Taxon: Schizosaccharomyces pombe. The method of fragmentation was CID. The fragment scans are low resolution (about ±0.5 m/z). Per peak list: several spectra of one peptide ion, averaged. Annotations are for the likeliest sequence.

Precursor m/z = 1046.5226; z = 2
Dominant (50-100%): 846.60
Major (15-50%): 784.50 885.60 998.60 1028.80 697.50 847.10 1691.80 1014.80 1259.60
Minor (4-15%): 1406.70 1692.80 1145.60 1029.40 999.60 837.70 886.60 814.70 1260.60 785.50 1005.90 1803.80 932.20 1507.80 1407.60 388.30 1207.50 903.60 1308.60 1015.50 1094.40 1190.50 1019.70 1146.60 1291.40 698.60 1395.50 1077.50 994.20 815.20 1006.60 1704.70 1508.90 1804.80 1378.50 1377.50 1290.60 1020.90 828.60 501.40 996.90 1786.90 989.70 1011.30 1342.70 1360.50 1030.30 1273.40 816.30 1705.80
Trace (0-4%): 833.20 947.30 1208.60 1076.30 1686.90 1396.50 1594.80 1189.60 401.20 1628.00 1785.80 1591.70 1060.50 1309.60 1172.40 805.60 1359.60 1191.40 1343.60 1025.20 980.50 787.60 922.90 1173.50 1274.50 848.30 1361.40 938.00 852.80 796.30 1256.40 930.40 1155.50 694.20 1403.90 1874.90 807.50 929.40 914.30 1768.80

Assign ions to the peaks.
m/z 388.30: y4
m/z 501.40: y5
m/z 697.50: y7
m/z 784.50: y8
m/z 885.60: y9
m/z 998.60: y10
m/z 1145.60: y11
m/z 1259.60: y12
m/z 1406.70: y13
m/z 1507.80: y14
m/z 1594.80: y15
m/z 1691.80: y16
m/z 846.60: y16++
m/z 932.20: y18++
m/z 401.20: b4
m/z 833.20: b8
m/z 947.30: b9
m/z 1094.40: b10
m/z 1207.50: b11
m/z 1308.60: b12
m/z 1395.50: b13
m/z 1591.70: b15
m/z 1704.70: b16
m/z 1803.80: b17
m/z 1874.90: b18
m/z 837.70: y16-H2O++
m/z 815.20: b8-H2O
m/z 929.40: b9-H2O
m/z 930.40: b9-NH3
m/z 1076.30: b10-H2O
m/z 1077.50: b10-NH3
m/z 1189.60: b11-H2O
m/z 1190.50: b11-NH3
m/z 1290.60: b12-H2O
m/z 1291.40: b12-NH3
m/z 1377.50: b13-H2O
m/z 1378.50: b13-NH3
m/z 1785.80: b17-H2O
m/z 1786.90: b17-NH3
m/z 698.60: y7 13C
m/z 785.50: y8 13C
m/z 886.60: y9 13C
m/z 999.60: y10 13C
m/z 1146.60: y11 13C
m/z 1191.40: b11-NH3 13C
m/z 1208.60: b11 13C
m/z 1260.60: y12 13C
m/z 1309.60: b12 13C
m/z 1396.50: b13 13C
m/z 1407.60: y13 13C
m/z 1508.90: y14 13C
m/z 1692.80: y16 13C
m/z 1705.80: b16 13C
m/z 1804.80: b17 13C

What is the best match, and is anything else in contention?
NDGNPSTM[Oxidation]NFLTSPVIVAAK (confidence 99%)

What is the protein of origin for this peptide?
Aconitase-ribosomal protein bL21m fusion protein (aco2, Q9P7D4), residues 490 to 509.